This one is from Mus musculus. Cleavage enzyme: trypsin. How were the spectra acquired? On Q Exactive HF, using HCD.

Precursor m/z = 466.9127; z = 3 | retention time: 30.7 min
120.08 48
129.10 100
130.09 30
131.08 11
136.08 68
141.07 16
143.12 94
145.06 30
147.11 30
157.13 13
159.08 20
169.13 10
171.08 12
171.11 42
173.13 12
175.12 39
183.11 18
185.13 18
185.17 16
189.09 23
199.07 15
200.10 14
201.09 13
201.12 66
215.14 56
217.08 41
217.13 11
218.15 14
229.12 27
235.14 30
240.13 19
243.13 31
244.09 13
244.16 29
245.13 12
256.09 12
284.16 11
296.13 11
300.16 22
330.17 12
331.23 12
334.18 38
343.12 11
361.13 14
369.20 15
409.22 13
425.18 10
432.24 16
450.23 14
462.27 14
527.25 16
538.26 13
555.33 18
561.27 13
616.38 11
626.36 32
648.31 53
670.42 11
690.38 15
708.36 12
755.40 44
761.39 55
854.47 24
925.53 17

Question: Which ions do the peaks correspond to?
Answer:
y1-H2O	129.10
y1-NH3	130.09
b2	145.06
y1	147.11
y2-NH3	201.12
y2	218.15
internal ASH	296.13
internal DIA	300.16
internal TDI	330.17
y3	331.23
b4-H2O	343.12
b4	361.13
y7-H2O 2+	369.20
internal ASHL	409.22
internal EASH	425.18
b6-H2O	527.25
y5	555.33
y6	626.36
y7	755.40
y8	854.47

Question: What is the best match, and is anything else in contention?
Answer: SGTDIAVEASHLAK - secure

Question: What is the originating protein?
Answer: Flavin-containing monooxygenase 1 (Fmo1, P50285), residues 195 to 208.

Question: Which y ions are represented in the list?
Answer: y1, y2, y3, y5, y6, y7 and y8.

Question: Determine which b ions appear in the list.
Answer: b2 and b4.

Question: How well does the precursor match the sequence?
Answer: A theoretical m/z of 466.9123 puts the error at +0.9 ppm.